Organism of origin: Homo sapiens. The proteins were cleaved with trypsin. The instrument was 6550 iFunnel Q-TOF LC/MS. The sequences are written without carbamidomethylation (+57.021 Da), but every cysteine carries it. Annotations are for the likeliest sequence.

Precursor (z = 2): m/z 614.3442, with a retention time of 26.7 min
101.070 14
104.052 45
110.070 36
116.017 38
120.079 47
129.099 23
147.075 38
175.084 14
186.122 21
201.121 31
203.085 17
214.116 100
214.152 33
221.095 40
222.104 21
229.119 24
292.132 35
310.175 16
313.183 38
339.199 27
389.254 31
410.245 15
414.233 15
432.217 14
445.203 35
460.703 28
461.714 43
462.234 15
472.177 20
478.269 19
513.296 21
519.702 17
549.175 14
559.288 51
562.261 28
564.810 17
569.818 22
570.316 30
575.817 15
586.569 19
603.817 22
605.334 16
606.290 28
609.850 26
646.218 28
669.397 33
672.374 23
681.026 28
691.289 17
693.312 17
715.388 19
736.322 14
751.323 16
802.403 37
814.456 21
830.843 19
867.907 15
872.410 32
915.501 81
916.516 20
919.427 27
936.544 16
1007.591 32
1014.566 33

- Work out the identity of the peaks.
  - 221.095: y2
- 292.132: y3
- 462.234: y5
- 559.288: y6
- 715.388: y7
- 814.456: y8
- 915.501: y9
- 1014.566: y10
- 564.810: y11 2+
- 214.116: b2
- 313.183: b3
- 414.233: b4
- 513.296: b5
- 669.397: b6
- 936.544: b9
- 1007.591: b10
- 569.818: b11 2+
- 203.085: y2-H2O
- 186.122: a2
- 605.334: precursor-H2O 2+
- 339.199: int(PGLA)
- 410.245: int(VRPG)
- 104.052: imm(M)
- 570.316: b11 2+ isotope

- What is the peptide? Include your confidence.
  VNVTVRPGLAMA (confidence 99%)

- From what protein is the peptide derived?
  D-dopachrome decarboxylase (DDT, P30046), residues 38 to 49; it is shared, with other genes numbering 1.

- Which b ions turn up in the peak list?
  b2, b3, b4, b5, b6, b9, b10 and b11.

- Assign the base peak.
  The m/z 214.116 peak is b2, meaning the first 2 residues (VN), charge 1+.

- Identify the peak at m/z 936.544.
  m/z 936.544 = b9; the first 9 residues (VNVTVRPGL), charge 1+.